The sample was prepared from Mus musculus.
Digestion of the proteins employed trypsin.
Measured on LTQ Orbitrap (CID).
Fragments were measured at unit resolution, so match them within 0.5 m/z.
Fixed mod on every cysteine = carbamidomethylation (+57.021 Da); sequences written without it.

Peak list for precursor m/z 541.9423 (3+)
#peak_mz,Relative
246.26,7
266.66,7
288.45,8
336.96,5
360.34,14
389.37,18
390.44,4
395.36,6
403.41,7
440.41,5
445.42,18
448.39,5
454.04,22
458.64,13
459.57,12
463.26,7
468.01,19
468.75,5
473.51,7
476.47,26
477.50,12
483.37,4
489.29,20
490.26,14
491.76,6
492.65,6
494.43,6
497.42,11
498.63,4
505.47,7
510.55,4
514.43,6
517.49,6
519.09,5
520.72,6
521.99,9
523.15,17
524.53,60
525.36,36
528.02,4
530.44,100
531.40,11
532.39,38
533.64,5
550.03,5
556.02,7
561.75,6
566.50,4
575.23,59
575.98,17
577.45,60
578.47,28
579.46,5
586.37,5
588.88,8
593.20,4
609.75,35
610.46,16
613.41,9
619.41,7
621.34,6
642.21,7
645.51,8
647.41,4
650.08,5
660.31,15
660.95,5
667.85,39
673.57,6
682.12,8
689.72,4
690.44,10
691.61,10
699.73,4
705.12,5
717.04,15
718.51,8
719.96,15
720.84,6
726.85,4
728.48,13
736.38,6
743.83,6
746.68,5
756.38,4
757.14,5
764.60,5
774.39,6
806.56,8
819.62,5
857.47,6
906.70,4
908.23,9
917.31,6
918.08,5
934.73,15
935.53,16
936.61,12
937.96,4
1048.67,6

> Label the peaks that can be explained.
473.51 y(4), 530.44 y(5), 1048.67 y(9), 468.01 y(8)++ or b(8)++, 690.44 y(6) or b(6), 934.73 y(8) or b(8), 531.40 y(5) M+1

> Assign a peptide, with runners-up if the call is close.
CKSTVNFPCGKLGR
How sure: 85%

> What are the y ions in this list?
y4, y5 and y9.